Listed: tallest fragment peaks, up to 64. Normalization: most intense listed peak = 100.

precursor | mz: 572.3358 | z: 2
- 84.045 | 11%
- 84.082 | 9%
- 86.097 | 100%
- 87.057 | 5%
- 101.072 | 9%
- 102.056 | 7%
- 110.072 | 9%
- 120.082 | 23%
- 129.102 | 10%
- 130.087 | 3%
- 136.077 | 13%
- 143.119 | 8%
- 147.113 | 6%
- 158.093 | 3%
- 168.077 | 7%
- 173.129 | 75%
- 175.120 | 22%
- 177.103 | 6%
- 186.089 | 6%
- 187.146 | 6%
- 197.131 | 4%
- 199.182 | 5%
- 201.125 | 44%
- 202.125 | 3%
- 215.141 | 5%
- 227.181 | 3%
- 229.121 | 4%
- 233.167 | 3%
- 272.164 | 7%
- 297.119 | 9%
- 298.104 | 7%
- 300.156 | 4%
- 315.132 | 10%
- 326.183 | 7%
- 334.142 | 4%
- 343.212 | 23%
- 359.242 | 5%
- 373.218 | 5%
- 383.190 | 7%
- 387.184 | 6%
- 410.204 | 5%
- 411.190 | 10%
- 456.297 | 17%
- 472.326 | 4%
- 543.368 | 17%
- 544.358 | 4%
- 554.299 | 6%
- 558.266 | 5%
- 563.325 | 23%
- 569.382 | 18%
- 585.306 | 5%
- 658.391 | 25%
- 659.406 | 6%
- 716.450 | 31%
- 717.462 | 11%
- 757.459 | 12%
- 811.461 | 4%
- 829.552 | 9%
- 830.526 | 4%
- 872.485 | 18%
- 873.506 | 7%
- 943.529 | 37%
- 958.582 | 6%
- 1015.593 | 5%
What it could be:
1. QGEIFLLPAR, probability 0.99
Mods: none
Theoretical neutral mass: 1142.6448 Da
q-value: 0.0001
Organism: Homo sapiens
Identified fragments: 84.05 Imm-E-H2O, 86.10 Imm-L/I, 101.07 a1, 102.06 Imm-E, 120.08 Imm-F, 158.09 a2, 168.08 b2-H2O, 175.12 y1, 186.09 b2, 297.12 b3-H2O, 298.10 b3-NH3, 300.16 GEI internal, 315.13 b3, 326.18 y3-NH3, 343.21 y3, 410.20 b4-H2O, 411.19 b4-NH3, 456.30 y4, 563.33 prec-H2O^2, 569.38 y5, 716.45 y6, 958.58 y8, 1015.59 y9

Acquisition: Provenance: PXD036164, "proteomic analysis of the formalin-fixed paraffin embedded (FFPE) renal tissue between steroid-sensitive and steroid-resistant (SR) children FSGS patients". Source species: Homo sapiens. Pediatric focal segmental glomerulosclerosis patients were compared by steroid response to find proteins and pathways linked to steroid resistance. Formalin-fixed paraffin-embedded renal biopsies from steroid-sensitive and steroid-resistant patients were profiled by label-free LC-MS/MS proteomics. Sample conditions: material: kidney biopsy, formalin-fixed paraffin-embedded; clinical group: focal segmental glomerulosclerosis (children). Proteins were digested with trypsin. Instrument used: Q Exactive HF. Fragmentation used: HCD.